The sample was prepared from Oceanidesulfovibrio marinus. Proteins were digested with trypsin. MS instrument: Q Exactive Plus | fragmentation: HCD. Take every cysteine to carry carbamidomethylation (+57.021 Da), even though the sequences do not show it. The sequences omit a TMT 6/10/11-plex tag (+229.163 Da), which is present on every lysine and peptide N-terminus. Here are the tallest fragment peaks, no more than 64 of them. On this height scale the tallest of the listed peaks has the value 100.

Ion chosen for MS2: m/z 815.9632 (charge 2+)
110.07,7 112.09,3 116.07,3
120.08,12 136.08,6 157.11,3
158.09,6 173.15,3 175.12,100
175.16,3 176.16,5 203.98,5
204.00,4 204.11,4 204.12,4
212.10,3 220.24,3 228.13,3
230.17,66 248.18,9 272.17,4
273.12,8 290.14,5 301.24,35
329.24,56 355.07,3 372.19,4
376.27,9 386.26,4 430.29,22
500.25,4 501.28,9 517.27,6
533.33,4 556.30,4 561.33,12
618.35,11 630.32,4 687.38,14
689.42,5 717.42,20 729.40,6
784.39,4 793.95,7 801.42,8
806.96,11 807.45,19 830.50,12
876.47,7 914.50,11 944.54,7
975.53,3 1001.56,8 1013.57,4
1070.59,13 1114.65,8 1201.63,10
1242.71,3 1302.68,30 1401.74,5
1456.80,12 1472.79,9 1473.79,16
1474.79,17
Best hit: VTMGVLNGIGAVDR, near certain
Modified residues: only the fixed ones
Calculated monoisotopic mass: 1629.9075 Da
Mass error: +2.7 ppm
Protein's organism: Oceanidesulfovibrio marinus
Neutral mass: 1629.912 Da
Order not fixed by the main ion series: G10-A11
Peaks accounted for:
110.07,7 [unassigned] 112.09,3 [immonium R-NH3] 116.07,3 [unassigned]
120.08,12 [unassigned] 136.08,6 [unassigned] 157.11,3 [y1-H2O]
158.09,6 [y1-NH3] 173.15,3 [unassigned] 175.12,100 [y1]
175.16,3 [unassigned] 176.16,5 [unassigned] 203.98,5 [unassigned]
204.00,4 [unassigned] 204.11,4 [unassigned] 204.12,4 [unassigned]
212.10,3 [unassigned] 220.24,3 [unassigned] 228.13,3 [int LN]
230.17,66 [whole tag] 248.18,9 [unassigned] 272.17,4 [unassigned]
273.12,8 [y2-NH3] 290.14,5 [y2] 301.24,35 [a1]
329.24,56 [b1] 355.07,3 [unassigned] 372.19,4 [y3-NH3]
376.27,9 [unassigned] 386.26,4 [unassigned] 430.29,22 [b2]
500.25,4 [y5-NH3] 501.28,9 [unassigned] 517.27,6 [y5]
533.33,4 [a3] 556.30,4 [unassigned] 561.33,12 [b3]
618.35,11 [b4] 630.32,4 [unassigned] 687.38,14 [y7]
689.42,5 [a5] 717.42,20 [b5] 729.40,6 [unassigned]
784.39,4 [y8-NH3] 793.95,7 [unassigned] 801.42,8 [y8]
806.96,11 [prec-H2O^2] 807.45,19 [prec-NH3^2] 830.50,12 [b6]
876.47,7 [unassigned] 914.50,11 [y9] 944.54,7 [b7]
975.53,3 [unassigned] 1001.56,8 [b8] 1013.57,4 [y10]
1070.59,13 [y11] 1114.65,8 [b9] 1201.63,10 [y12]
1242.71,3 [b11] 1302.68,30 [y13] 1401.74,5 [unassigned]
1456.80,12 [b13] 1472.79,9 [unassigned] 1473.79,16 [unassigned]
1474.79,17 [unassigned]